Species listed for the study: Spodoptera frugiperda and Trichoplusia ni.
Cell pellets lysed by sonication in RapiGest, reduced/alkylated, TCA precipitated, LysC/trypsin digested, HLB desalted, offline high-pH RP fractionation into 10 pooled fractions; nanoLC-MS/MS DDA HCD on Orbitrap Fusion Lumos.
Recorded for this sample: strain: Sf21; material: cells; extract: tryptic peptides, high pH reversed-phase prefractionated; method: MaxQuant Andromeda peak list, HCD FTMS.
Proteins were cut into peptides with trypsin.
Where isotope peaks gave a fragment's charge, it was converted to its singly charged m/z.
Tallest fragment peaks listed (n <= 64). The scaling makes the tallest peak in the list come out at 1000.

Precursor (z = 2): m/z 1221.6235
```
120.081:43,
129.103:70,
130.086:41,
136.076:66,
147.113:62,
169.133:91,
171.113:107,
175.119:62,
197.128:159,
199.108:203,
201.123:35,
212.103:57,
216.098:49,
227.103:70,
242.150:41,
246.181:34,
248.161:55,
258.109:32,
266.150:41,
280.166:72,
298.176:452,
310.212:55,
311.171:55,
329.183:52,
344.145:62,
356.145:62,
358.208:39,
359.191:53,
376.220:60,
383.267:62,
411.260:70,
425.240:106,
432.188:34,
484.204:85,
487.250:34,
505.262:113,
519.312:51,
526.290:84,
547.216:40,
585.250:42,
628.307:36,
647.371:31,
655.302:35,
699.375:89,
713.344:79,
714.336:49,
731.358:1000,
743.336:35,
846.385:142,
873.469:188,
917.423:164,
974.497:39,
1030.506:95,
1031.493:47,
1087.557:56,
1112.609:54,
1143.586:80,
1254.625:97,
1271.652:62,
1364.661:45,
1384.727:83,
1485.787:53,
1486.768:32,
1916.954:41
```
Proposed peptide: TPVIDGPNYTIQLLADPEEQTK
Confidence: firm
Modified residues: none
Elemental formula: C108H172N26O38
Mass error: -0.1 ppm
Backbone bonds with an ion: 16 of 21
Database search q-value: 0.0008
From protein: Ig-like and fibronectin type-III domain-containing protein 1 isoform X1 (LOC118271670, A0A9R0ELV8)
Protein positions: 1075-1096
Order not shown by the fragments: T1-P2, G6-Y9, P17-E18
Peak assignments: 731.36 is y6+; 298.18 is b3+; 199.11 is b2+; 917.42 is y8+; 197.13 is int. PV; 846.39 is y7+; 505.26 is y4+; 171.11 is a2+; 425.24 is int. PVID; 1254.63 is y11-NH3+; 1030.51 is y9+; 169.13 is int. PV-CO; 484.20 is int. PEEQ; 526.29 is b5+; 1384.73 is y12+; 1143.59 is y10+; 713.34 is y6-H2O+; 280.17 is b3-H2O+; 411.26 is b4+; 129.10 is y1-H2O+; 227.10 is int. PE; 136.08 is immonium Y; 356.15 is int. PEE; 147.11 is y1+; 1271.65 is y11+; 383.27 is a4+; 376.22 is y3+; 212.10 is int. PN; 310.21 is int. PVI; 248.16 is y2+; 1485.79 is y13+; 359.19 is y3-NH3+; 714.34 is y6-NH3+; 585.25 is int. PEEQT; 242.15 is int. IQ; 1916.95 is y17+; 130.09 is y1-NH3+; 358.21 is y3-H2O+; 487.25 is y4-H2O+; 432.19 is int. GPNY; 258.11 is int. EQ